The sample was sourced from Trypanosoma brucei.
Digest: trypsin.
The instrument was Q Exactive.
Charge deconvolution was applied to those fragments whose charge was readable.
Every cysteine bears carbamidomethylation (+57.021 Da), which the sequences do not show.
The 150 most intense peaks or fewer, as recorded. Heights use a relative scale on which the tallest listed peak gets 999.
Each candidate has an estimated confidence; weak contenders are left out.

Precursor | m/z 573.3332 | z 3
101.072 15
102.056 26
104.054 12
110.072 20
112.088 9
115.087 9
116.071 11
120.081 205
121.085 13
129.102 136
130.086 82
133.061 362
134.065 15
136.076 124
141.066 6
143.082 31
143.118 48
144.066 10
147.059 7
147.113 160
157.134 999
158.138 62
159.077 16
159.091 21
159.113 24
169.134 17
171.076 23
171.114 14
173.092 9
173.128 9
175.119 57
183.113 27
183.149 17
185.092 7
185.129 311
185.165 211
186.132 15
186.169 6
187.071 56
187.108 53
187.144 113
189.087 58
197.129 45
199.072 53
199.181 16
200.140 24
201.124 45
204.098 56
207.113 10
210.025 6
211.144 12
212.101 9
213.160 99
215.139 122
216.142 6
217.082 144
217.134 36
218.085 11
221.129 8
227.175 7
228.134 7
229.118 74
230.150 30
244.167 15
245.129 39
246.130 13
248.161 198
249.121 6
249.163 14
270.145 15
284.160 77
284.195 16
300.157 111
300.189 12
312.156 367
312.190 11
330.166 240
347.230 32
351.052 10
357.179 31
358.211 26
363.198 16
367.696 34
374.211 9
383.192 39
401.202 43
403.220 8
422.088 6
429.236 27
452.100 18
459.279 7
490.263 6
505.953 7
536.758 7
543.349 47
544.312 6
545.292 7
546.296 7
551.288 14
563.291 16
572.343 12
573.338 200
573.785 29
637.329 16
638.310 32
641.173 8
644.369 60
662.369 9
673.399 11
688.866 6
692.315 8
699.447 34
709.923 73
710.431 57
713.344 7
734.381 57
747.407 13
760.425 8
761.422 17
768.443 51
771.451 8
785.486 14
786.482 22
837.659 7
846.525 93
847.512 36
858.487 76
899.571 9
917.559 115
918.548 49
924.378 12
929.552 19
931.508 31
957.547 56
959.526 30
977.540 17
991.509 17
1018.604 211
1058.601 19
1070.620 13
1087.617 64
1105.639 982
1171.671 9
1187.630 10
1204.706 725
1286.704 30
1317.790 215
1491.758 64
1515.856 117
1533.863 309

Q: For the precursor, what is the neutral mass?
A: From (m/z − 1.00728) × 3 we get 1716.978 Da.

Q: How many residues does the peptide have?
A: Number of residues: 16.

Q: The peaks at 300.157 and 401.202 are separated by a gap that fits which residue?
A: Here the gap is 101.045, a match for threonine (T) with its residue mass of 101.048.

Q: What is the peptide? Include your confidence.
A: ALDTLVSTAFRPVVTK
Confidence: secure
Alternatives: none

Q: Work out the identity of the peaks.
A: 157.134: a2, 1105.639: y10, 1204.706: y11, 312.156: internal-LDT-H2O, 185.129: b2, 1533.863: y14, 330.166: internal-LDT, 1317.790: y12, 1018.604: y9, 185.165: internal-LV-CO, 120.081: immonium F, 573.338: precursor+++, 248.161: y2, 147.113: y1, 217.082: internal-DT, 129.102: y1-H2O, 215.139: y4-NH3++, 1515.856: y14-H2O, 917.559: y8, 300.157: b3, 213.160: internal-LV, 846.525: y7, 130.086: y1-NH3, 229.118: internal-LD, 709.923: y13++, 1087.617: y10-H2O, 158.138: a2 isotope, 189.087: internal-ST, 710.431: y13++ isotope, 199.072: internal-DT-H2O, 187.108: internal-VS, 543.349: y5, 201.124: internal-VT, 197.129: internal-PV, 401.202: b4, 383.192: b4-H2O, 699.447: y6, 347.230: y3, 230.150: y2-H2O, 429.236: internal-DTLV, 183.113: internal-VT-H2O, 159.113: internal-VS-CO, 171.076: internal-ST-H2O, 169.134: internal-PV-CO, 186.132: b2 isotope, 249.163: y2 isotope, 121.085: immonium F isotope, 218.085: internal-DT isotope, 116.071: y2-NH3++, 173.128: internal-VT-CO, 112.088: immonium R-NH3, 173.092: internal-TA, 459.279: y8++, 186.169: internal-LV-CO isotope, 544.312: y10-H2O++